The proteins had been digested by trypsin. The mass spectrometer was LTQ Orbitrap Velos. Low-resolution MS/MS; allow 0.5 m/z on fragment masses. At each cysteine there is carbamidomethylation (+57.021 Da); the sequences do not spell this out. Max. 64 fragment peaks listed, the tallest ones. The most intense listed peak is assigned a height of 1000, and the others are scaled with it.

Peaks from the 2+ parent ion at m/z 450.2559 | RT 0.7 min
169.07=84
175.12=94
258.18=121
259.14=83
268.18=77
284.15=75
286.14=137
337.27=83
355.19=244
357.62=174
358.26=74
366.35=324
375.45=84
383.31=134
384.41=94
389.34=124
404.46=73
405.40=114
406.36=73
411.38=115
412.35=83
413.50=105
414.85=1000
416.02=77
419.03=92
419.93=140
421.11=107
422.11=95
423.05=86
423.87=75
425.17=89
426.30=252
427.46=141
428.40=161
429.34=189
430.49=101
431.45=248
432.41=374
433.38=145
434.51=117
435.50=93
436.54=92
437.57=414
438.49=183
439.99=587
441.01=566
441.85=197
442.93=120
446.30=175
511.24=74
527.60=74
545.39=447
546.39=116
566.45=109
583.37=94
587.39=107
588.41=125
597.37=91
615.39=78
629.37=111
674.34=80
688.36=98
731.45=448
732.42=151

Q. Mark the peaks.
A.
ion	m/z
b2	169.07
y1	175.12
y2-H2O	258.18
b3-H2O	337.27
b3	355.19
y6²⁺	366.35
y3	389.34
y7²⁺	414.85
y4	446.30
b5	511.24
y5	545.39
y5 13C	546.39
y6	731.45
y6 13C	732.42

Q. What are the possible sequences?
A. APWVGITR - 0.99

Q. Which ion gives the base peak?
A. m/z 414.85 is labelled y7²⁺, which refers to the last 7 residues (PWVGITR), charge 2+.

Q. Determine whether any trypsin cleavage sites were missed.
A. No, none.

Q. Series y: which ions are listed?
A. y1, y3, y4, y5, y6 and y7.